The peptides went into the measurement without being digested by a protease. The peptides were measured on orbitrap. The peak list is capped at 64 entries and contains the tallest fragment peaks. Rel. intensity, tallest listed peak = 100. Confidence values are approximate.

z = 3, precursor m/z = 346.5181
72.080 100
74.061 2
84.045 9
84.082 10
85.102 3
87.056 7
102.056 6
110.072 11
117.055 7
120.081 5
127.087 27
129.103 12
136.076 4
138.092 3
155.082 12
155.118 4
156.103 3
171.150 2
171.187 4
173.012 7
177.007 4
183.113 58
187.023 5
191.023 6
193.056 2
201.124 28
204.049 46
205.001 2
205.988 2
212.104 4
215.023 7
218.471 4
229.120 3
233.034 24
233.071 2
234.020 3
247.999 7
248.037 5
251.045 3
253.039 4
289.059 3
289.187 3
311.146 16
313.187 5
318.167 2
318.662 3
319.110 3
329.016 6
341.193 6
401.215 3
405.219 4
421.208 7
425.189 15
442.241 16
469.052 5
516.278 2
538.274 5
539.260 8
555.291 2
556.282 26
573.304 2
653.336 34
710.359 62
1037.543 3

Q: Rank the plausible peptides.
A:
1. EVVGPNTKGH (confidence 0.99)

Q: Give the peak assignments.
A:
  341.193 y3
  442.241 y4
  556.282 y5
  653.336 y6
  710.359 y7
  405.219 y8++
  229.120 b2
  538.274 y5-H2O
  539.260 y5-NH3
  318.167 y6-H2O++
  318.662 y6-NH3++
  102.056 a1
  201.124 a2
  1037.543 precursor
  127.087 internal-GP-CO
  155.082 internal-GP
  212.104 internal-PN
  401.215 internal-NTKG
  72.080 immonium V
  74.061 immonium T
  84.045 immonium E-H2O
  84.082 immonium K-NH3
  87.056 immonium N
  110.072 immonium H

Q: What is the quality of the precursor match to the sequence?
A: The expected m/z is 346.5173, making the error +2.2 ppm.

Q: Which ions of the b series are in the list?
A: b2.

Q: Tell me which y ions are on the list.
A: y3, y4, y5, y6, y7 and y8.